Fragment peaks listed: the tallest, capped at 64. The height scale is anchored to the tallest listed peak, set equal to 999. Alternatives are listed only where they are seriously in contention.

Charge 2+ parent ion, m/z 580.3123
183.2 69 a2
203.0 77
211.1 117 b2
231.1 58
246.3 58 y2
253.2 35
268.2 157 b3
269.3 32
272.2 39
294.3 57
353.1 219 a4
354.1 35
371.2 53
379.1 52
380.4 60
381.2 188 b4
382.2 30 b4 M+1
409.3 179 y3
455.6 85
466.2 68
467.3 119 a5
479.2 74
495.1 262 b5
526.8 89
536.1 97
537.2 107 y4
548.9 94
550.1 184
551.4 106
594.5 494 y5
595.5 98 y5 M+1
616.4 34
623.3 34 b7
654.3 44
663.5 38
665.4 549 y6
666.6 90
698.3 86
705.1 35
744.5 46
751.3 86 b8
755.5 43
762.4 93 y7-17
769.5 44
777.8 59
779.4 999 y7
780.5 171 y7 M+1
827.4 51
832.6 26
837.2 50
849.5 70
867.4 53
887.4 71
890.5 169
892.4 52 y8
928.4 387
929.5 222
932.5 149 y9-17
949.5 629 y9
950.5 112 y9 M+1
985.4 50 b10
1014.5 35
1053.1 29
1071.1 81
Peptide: [Delta:H(2)C(2)]-LAGLNAGQYAR - probable
Mods: an acetaldehyde adduct on the N-terminus
Monoisotopic mass: 1158.6146 Da
Precursor mass error: -3.9 ppm
Explained intensity: 62%
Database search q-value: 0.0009
Measured neutral mass: 1158.610 Da
Order not fixed by the main ion series: L1-A2

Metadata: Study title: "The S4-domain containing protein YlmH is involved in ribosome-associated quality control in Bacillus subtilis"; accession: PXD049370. The sample was prepared from Bacillus subtilis subsp. subtilis str. 168. The sample: strain: 168; material: cells; medium: LB; extract: anti-FLAG affinity pull-down, in-gel tryptic digest. Protein cleavage by trypsin. Measurements were performed with Q Exactive Plus as the instrument. Low-resolution MS/MS; allow 0.5 m/z on fragment masses.